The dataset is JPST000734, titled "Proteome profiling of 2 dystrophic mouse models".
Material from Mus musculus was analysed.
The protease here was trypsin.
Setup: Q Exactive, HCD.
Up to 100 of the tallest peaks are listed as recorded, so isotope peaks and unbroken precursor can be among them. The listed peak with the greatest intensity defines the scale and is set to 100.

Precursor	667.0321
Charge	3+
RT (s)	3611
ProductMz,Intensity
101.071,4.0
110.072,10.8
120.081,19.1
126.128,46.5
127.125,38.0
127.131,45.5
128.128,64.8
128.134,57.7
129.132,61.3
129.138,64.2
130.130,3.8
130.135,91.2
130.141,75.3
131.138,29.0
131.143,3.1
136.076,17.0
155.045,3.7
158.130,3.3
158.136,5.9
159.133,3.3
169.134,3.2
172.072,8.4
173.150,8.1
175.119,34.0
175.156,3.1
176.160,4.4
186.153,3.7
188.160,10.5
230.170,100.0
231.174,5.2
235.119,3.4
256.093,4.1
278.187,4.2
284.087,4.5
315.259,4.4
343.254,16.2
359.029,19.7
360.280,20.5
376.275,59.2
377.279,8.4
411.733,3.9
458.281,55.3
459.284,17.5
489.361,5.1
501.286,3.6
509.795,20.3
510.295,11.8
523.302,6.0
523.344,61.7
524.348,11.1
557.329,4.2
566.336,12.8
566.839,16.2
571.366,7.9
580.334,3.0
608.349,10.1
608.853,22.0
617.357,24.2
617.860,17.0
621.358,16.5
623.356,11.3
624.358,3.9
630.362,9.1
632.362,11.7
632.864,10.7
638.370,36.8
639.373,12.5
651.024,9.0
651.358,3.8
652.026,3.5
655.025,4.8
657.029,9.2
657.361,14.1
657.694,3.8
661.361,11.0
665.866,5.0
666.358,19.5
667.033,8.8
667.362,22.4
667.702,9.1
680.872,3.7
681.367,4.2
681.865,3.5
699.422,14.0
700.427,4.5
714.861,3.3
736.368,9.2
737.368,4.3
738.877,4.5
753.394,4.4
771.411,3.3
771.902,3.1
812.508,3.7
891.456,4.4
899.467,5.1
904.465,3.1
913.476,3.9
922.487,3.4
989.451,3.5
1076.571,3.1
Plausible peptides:
1. [+229.1629]-LDIQLPVISDDFK[+229.1629] with a calcium ion in place of two protons (+37.947 Da); the site is not settled (high)
From protein: Tripartite motif-containing protein 72 (Trim72, Q1XH17) | Residues: 261-273 | Precursor neutral mass: 1998.074 Da
Fragment annotation: 376.275 y1 +K[+229.1629], 523.344 y2 +F, 638.370 y3 +D, 714.861 y10(2+), 771.411 y11(2+) +I, 343.254 b1 +[+229.1629]-L, 458.281 b2 +D, 571.366 b3 +I, 699.422 b4 +Q, 812.508 b5 +L, 315.259 a1, 661.361 precursor-17(3+), 667.033 precursor(3+), 101.071 imm Q, 120.081 imm F, 230.170 tag ion, 126.128 reporter ion, 127.125 reporter ion, 127.131 reporter ion, 128.128 reporter ion, 128.134 reporter ion, 129.132 reporter ion, 129.138 reporter ion, 130.130 reporter ion, 130.135 reporter ion, 130.141 reporter ion, 131.138 reporter ion, 131.143 reporter ion, 231.174 tag ion iso1, 377.279 y1 iso1, 459.284 b2 iso1, 524.348 y2 iso1, 639.373 y3 iso1, 700.427 b4 iso1